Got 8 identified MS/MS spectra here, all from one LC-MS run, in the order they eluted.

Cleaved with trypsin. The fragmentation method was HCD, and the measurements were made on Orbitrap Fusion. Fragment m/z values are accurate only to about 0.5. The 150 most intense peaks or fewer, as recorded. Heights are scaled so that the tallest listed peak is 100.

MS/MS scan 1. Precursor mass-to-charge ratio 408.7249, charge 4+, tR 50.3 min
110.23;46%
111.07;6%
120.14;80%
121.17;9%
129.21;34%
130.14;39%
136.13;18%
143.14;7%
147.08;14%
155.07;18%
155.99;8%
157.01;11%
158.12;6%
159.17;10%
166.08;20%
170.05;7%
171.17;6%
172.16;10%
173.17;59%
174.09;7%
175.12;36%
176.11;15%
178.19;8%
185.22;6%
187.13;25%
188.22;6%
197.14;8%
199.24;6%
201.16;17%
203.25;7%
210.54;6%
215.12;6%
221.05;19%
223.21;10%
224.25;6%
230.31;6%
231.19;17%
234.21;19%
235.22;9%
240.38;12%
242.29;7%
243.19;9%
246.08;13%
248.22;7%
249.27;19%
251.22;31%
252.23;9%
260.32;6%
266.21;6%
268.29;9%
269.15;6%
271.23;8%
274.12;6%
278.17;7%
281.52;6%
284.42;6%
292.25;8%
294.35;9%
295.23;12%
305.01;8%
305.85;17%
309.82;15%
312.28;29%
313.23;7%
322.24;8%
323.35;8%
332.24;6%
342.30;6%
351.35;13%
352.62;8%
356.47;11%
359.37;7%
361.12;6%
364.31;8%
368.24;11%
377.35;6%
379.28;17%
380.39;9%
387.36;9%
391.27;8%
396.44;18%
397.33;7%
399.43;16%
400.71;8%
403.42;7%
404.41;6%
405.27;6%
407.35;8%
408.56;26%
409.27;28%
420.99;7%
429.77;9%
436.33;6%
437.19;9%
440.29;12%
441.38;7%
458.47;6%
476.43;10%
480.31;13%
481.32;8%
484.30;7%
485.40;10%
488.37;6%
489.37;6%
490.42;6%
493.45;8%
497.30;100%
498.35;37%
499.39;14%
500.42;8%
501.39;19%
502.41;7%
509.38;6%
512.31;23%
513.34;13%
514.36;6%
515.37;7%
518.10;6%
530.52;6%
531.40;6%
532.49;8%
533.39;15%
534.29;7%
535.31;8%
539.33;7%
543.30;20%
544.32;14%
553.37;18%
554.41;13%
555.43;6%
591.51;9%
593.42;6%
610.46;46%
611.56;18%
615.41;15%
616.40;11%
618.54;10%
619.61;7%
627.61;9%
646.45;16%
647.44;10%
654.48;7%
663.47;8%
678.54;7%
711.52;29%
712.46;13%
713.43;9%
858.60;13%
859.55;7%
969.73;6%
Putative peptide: GALHPGLQFTLGQHR
Posterior probability: 99%
Cleavages seen: 13 of 14
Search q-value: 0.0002
Annotation: 175.12: y1 | 312.28: y2 | 440.29: y3 | 497.30: y4 | 610.46: y5 | 711.52: y6 | 356.47: y6²⁺ | 858.60: y7 | 429.77: y7²⁺ | 627.61: y11²⁺ | 129.21: b2 | 242.29: b3 | 379.28: b4 | 476.43: b5 | 533.39: b6 | 646.45: b7 | 295.23: y2-NH3 | 480.31: y4-NH3 | 593.42: y5-NH3 | 515.37: b6-H2O | 351.35: a4 | 110.23: Imm-H | 120.14: Imm-F | 498.35: y4+i | 534.29: b6+i | 611.56: y5+i | 712.46: y6+i | 859.55: y7+i

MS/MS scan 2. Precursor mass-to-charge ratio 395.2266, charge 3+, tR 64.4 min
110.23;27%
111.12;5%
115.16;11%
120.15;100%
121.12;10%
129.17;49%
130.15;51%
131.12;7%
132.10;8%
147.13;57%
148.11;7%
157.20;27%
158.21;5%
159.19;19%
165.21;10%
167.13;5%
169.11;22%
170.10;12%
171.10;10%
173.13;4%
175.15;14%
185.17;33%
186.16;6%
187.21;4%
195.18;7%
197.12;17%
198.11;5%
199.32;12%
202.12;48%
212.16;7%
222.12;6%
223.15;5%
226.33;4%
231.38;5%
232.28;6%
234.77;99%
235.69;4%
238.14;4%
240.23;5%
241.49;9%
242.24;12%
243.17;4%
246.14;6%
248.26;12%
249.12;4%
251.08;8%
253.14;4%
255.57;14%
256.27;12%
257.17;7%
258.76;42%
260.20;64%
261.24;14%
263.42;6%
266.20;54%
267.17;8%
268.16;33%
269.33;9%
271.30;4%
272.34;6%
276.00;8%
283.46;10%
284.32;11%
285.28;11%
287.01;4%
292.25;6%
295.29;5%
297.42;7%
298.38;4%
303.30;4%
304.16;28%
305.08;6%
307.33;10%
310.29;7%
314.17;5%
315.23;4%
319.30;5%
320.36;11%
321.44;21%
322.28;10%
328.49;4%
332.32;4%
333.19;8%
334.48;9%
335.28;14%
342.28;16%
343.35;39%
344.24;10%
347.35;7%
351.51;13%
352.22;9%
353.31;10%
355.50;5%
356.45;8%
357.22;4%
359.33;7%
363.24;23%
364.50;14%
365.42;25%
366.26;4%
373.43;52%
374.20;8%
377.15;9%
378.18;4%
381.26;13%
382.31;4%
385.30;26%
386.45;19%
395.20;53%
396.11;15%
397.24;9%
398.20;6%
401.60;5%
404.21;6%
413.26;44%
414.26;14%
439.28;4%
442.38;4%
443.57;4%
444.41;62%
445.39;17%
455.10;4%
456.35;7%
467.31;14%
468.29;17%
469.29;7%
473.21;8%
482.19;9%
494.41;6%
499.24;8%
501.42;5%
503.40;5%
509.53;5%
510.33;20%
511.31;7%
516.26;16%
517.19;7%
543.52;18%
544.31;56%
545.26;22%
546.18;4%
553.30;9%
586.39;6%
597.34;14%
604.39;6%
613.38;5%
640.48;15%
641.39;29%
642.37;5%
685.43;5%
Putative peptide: AGHFMPVALLK
Posterior probability: 99%
Cleavages seen: 9 of 10
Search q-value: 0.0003
Annotation: 147.13: y1 | 260.20: y2 | 373.43: y3 | 444.41: y4 | 543.52: y5 | 640.48: y6 | 129.17: b2 | 266.20: b3 | 413.26: b4 | 544.31: b5 | 641.39: b6 | 242.24: y2-H2O | 110.23: Imm-H | 120.15: Imm-F | 414.26: b4+i | 445.39: y4+i | 545.26: b5+i | 642.37: b6+i

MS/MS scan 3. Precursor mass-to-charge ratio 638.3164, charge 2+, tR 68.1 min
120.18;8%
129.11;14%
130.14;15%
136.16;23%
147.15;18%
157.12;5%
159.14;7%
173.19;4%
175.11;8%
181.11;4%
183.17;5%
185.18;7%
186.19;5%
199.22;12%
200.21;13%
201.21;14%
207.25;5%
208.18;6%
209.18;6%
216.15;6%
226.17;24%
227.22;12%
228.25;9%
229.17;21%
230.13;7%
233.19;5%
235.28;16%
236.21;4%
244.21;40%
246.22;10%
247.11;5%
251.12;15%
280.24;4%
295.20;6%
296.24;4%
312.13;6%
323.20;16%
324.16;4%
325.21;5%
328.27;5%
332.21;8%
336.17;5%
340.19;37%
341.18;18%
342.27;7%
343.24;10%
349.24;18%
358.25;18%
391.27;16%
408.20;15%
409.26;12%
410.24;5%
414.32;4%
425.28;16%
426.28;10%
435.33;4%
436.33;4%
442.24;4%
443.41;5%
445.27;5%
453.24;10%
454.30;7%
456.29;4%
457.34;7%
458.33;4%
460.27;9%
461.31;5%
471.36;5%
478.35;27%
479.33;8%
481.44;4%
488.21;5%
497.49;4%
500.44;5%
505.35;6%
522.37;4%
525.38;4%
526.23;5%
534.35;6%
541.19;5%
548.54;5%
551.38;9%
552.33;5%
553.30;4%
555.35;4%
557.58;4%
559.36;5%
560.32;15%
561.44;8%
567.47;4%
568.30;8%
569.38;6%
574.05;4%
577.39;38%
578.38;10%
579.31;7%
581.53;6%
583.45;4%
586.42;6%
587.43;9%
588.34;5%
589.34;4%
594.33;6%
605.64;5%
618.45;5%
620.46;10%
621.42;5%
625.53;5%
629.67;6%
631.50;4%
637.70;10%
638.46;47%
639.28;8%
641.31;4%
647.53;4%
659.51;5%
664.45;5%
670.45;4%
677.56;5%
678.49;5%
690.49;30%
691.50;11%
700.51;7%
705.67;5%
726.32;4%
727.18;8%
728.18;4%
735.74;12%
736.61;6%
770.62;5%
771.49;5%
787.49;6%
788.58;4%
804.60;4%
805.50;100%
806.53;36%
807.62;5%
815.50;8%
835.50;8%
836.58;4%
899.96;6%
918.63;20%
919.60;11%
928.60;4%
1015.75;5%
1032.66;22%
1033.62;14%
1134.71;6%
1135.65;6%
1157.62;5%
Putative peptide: ENNIDIVECVK
Posterior probability: 90%
Annotation: 147.15: y1 | 246.22: y2 | 349.24: y3 | 478.35: y4 | 577.39: y5 | 690.49: y6 | 805.50: y7 | 918.63: y8 | 1032.66: y9 | 244.21: b2 | 358.25: b3 | 471.36: b4 | 586.42: b5 | 129.11: y1-H2O | 130.14: y1-NH3 | 559.36: y5-H2O | 787.49: y7-H2O | 226.17: b2-H2O | 340.19: b3-H2O | 453.24: b4-H2O | 568.30: b5-H2O | 216.15: a2 | 443.41: a4 | 479.33: y4+i | 578.38: y5+i | 691.50: y6+i | 806.53: y7+i | 919.60: y8+i | 1033.62: y9+i

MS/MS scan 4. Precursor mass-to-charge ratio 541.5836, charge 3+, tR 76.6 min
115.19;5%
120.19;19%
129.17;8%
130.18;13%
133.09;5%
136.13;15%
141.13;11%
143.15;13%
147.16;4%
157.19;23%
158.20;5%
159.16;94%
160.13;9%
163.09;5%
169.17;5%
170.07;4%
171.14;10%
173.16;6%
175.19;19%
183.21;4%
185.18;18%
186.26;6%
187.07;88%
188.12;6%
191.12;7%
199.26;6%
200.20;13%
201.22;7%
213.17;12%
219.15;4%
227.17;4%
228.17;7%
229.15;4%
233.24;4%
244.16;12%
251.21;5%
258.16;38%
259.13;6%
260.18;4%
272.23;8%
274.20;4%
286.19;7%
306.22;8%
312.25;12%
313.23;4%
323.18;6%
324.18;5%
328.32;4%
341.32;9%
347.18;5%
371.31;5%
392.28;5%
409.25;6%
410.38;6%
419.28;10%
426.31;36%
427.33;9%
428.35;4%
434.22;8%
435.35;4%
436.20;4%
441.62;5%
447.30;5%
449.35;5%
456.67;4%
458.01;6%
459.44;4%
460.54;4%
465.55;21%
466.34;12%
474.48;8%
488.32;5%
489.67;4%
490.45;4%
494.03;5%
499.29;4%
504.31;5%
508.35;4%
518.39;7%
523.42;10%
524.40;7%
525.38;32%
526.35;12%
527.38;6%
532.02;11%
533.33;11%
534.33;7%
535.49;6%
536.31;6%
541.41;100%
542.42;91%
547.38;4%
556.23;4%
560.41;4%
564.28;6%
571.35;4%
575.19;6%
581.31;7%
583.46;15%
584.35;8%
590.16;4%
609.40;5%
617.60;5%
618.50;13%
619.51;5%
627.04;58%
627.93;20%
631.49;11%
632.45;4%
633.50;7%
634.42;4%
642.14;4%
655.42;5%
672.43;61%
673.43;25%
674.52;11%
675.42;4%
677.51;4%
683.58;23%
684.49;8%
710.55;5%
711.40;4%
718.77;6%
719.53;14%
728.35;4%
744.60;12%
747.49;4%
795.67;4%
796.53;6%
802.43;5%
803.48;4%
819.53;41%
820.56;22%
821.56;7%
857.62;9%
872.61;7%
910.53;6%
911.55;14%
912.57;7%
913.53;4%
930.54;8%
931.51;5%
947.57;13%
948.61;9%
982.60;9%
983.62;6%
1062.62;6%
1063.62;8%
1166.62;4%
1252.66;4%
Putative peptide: DAALSCDQFFVNHR
Posterior probability: 90%
Annotation: 175.19: y1 | 312.25: y2 | 426.31: y3 | 525.38: y4 | 672.43: y5 | 819.53: y6 | 947.57: y7 | 474.48: y7²⁺ | 1062.62: y8 | 532.02: y8²⁺ | 583.46: y9²⁺ | 1252.66: y10 | 627.04: y10²⁺ | 683.58: y11²⁺ | 187.07: b2 | 258.16: b3 | 371.31: b4 | 508.35: y4-NH3 | 655.42: y5-NH3 | 930.54: y7-NH3 | 169.17: b2-H2O | 159.16: a2 | 533.33: a6 | 120.19: Imm-F | 427.33: y3+i | 526.35: y4+i | 673.43: y5+i | 820.56: y6+i | 931.51: y7-NH3+i | 948.61: y7+i

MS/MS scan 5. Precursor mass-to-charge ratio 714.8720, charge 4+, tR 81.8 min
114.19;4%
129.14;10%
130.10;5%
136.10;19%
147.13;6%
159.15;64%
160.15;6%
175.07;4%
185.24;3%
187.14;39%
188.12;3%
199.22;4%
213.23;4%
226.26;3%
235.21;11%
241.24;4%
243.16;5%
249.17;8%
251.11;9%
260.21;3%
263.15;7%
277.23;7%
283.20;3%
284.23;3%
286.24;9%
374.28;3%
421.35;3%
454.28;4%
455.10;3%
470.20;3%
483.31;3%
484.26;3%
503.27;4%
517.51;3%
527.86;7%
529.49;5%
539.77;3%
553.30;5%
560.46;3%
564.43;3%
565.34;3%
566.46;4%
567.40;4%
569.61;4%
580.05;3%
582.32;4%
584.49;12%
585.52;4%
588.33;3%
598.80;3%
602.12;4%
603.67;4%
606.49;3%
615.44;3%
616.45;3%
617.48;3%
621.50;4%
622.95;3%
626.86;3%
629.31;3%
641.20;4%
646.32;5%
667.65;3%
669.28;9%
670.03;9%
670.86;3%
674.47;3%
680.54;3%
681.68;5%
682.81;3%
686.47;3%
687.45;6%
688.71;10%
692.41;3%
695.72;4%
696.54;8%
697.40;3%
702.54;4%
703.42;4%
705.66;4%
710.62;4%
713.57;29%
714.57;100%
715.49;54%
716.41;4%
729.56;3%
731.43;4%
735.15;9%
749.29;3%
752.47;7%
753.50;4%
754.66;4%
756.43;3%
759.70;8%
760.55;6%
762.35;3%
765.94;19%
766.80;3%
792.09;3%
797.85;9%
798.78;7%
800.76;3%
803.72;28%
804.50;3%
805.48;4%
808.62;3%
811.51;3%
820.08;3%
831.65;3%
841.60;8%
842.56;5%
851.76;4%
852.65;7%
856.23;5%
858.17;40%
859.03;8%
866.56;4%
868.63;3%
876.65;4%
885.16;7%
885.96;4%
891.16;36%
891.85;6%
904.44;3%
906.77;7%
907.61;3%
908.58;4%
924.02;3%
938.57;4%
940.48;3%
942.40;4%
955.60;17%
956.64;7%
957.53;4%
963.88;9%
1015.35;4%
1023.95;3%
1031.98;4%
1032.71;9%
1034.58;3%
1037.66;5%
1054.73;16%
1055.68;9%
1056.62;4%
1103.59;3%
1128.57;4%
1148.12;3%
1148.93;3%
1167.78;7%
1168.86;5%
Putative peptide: SVVYICEHNTNGAMGIIVNKPLENLK
Posterior probability: 90%
Annotation: 147.13: y1 | 260.21: y2 | 374.28: y3 | 503.27: y4 | 616.45: y5 | 841.60: y7 | 955.60: y8 | 1054.73: y9 | 527.86: y9²⁺ | 1167.78: y10 | 584.49: y10²⁺ | 735.15: y13²⁺ | 906.77: y17²⁺ | 963.88: y18²⁺ | 688.71: y19³⁺ | 765.94: y21³⁺ | 803.72: y22³⁺ | 858.17: y23³⁺ | 891.16: y24³⁺ | 187.14: b2 | 286.24: b3 | 129.14: y1-H2O | 1128.57: b10-H2O | 159.15: a2 | 136.10: Imm-Y | 842.56: y7+i | 956.64: y8+i | 1055.68: y9+i | 1168.86: y10+i

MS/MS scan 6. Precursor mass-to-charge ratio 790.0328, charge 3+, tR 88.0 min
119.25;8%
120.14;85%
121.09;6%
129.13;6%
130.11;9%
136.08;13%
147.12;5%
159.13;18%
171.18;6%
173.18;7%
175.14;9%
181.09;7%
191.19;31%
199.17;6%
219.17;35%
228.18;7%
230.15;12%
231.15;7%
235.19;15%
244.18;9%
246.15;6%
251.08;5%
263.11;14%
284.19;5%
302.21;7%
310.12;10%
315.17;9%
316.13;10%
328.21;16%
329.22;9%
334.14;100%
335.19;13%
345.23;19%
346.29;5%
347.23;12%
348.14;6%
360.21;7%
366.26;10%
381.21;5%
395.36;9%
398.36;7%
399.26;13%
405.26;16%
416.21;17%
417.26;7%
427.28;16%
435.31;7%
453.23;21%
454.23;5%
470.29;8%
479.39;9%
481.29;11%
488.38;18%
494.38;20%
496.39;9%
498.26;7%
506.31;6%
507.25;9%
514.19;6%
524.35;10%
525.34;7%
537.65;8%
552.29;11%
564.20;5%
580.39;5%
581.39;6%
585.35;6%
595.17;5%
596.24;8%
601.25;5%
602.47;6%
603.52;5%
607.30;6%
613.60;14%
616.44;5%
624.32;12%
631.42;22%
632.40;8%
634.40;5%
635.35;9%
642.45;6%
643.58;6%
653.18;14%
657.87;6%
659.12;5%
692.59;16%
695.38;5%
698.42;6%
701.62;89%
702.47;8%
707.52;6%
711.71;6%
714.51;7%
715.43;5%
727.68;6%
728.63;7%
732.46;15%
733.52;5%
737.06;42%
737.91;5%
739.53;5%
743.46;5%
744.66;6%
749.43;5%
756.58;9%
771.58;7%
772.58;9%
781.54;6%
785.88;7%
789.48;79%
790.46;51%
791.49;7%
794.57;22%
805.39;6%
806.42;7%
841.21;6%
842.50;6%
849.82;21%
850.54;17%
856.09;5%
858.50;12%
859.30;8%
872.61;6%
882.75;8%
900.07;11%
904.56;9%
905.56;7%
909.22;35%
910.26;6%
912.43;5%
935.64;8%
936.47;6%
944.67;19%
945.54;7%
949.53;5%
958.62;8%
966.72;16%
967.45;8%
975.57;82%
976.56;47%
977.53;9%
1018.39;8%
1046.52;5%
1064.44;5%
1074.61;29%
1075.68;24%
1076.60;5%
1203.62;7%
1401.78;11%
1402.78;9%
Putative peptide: FADFATQDAPTEVWGTHFTAR
Posterior probability: 90%
Cleavages seen: 19 of 20
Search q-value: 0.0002
Annotation: 175.14: y1 | 246.15: y2 | 347.23: y3 | 494.38: y4 | 631.42: y5 | 732.46: y6 | 395.36: y7²⁺ | 975.57: y8 | 488.38: y8²⁺ | 1074.61: y9 | 1203.62: y10 | 602.47: y10²⁺ | 653.18: y11²⁺ | 1401.78: y12 | 701.62: y12²⁺ | 737.06: y13²⁺ | 794.57: y14²⁺ | 858.50: y15²⁺ | 909.22: y16²⁺ | 944.67: y17²⁺ | 219.17: b2 | 334.14: b3 | 481.29: b4 | 552.29: b5 | 967.45: b9 | 1064.44: b10 | 228.18: y2-H2O | 692.59: y12-H2O²⁺ | 900.07: y16-H2O²⁺ | 635.35: b6-H2O | 1046.52: b10-H2O | 191.19: a2 | 316.13: b3-H2O or y5²⁺ | 120.14: Imm-F | 159.13: Imm-W | 632.40: y5+i | 733.52: y6+i | 976.56: y8+i | 1402.78: y12+i

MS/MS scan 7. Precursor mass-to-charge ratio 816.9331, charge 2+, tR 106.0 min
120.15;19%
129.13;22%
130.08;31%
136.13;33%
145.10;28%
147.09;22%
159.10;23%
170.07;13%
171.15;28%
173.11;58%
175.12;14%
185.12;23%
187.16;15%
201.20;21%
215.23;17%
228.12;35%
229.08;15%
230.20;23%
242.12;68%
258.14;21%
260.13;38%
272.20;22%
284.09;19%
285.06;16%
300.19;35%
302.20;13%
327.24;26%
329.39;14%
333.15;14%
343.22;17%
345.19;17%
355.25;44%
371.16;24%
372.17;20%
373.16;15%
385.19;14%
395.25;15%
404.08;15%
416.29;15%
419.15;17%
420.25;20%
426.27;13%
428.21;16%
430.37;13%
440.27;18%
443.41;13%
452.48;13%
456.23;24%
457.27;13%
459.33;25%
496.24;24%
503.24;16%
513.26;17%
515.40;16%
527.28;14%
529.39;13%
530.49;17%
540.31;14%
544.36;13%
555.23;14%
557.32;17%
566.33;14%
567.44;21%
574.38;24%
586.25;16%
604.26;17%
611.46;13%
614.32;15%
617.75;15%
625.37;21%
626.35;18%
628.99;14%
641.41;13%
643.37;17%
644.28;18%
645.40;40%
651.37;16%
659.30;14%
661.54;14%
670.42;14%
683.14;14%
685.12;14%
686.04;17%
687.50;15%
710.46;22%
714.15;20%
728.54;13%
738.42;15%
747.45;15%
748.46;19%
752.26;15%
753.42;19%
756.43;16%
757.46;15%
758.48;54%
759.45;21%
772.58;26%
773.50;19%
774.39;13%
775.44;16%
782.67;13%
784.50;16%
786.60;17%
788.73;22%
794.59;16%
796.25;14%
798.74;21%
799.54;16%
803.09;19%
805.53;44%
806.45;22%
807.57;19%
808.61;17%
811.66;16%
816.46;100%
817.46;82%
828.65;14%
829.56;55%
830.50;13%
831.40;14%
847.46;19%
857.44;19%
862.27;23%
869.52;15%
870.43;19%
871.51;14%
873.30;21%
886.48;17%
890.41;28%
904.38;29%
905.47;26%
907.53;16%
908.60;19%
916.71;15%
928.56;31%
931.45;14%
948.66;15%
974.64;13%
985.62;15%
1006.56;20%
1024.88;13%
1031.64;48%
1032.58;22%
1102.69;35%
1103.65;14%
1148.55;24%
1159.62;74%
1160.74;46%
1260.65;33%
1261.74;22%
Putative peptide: TASITGACVALADALQK
Posterior probability: 90%
Annotation: 147.09: y1 | 459.33: y4 | 574.38: y5 | 645.40: y6 | 758.48: y7 | 829.56: y8 | 928.56: y9 | 1031.64: y10 | 1102.69: y11 | 1159.62: y12 | 1260.65: y13 | 173.11: b2 | 260.13: b3 | 129.13: y1-H2O | 258.14: y2-NH3 | 557.32: y5-NH3 | 242.12: b3-H2O | 355.25: b4-H2O | 456.23: b5-H2O | 513.26: b6-H2O | 857.44: b10-H2O | 145.10: a2 | 345.19: a4 | 759.45: y7+i | 830.50: y8+i | 1032.58: y10+i | 1103.65: y11+i | 1160.74: y12+i | 1261.74: y13+i

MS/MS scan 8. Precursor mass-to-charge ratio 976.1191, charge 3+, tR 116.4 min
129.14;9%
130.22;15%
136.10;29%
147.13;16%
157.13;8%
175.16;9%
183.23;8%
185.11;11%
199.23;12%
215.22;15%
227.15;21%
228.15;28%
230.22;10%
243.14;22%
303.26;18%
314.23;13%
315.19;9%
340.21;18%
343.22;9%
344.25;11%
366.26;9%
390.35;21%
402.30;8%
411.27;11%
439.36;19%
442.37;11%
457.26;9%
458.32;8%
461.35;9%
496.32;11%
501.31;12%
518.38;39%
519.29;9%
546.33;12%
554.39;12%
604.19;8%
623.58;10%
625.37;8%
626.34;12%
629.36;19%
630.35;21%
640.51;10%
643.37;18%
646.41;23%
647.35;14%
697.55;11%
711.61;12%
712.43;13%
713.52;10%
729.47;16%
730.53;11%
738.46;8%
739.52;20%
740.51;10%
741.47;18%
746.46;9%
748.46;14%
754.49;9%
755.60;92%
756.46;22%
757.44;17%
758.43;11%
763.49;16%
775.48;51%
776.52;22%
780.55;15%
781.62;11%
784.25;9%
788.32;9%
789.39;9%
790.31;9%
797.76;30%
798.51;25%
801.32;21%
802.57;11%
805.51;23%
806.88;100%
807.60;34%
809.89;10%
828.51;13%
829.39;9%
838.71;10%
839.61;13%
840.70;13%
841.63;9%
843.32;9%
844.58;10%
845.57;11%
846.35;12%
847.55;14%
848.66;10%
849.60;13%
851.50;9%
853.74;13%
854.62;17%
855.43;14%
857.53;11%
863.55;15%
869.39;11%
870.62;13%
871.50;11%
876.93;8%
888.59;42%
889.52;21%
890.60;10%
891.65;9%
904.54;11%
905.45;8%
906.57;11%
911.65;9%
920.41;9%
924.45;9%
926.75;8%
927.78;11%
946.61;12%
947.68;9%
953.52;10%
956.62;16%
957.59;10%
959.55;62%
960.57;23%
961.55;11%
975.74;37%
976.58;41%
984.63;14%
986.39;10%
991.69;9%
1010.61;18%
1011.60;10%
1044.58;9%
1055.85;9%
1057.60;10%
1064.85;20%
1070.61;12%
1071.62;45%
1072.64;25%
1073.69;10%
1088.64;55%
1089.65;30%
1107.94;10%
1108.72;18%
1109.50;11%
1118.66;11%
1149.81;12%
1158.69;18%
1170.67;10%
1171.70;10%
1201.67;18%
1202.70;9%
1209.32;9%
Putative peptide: LNDACCGTAHSSVYCSILEALEQGASGVK
Posterior probability: 90%
Annotation: 147.13: y1 | 303.26: y3 | 390.35: y4 | 461.35: y5 | 518.38: y6 | 646.41: y7 | 775.48: y8 | 888.59: y9 | 959.55: y10 | 1088.64: y11 | 1201.67: y12 | 927.78: y18²⁺ | 343.22: b3 | 986.39: b10 | 763.49: b15²⁺ | 806.88: b16²⁺ | 863.55: b17²⁺ | 984.63: b19²⁺ | 129.14: y1-H2O | 1070.61: y11-H2O | 1071.62: y11-NH3 | 228.15: b2 or y2-H2O | 136.10: Imm-Y | 519.29: y6+i | 776.52: y8+i | 889.52: y9+i | 960.57: y10+i | 1072.64: y11-NH3+i | 1089.65: y11+i | 1202.70: y12+i